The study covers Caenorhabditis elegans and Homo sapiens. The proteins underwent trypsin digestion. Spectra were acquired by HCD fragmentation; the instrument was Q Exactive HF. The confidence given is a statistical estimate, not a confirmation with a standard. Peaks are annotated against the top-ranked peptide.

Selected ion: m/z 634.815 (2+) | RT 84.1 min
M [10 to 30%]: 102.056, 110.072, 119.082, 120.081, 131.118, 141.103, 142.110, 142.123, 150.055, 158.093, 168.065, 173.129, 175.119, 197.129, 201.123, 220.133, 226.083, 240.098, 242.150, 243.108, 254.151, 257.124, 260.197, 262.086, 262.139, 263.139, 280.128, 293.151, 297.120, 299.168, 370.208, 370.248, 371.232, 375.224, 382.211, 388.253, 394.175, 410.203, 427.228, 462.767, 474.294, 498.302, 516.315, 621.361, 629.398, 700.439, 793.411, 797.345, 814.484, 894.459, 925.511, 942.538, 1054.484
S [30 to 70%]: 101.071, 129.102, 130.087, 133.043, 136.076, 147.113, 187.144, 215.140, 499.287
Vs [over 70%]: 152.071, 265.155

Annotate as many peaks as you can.
y1 at 147.113; y2 at 262.139; y3 at 375.224; y4 at 474.294; y5 at 621.361; y7 at 793.411; y8 at 894.459; y9 at 1054.484; b2 at 215.140; y1-H2O at 129.102; y1-NH3 at 130.087; b2-H2O at 197.129; a2 at 187.144; Imm-F at 120.081; Imm-C(cam) at 133.043

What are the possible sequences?
- LTC[+57.0215]TGDFVIDK (99%)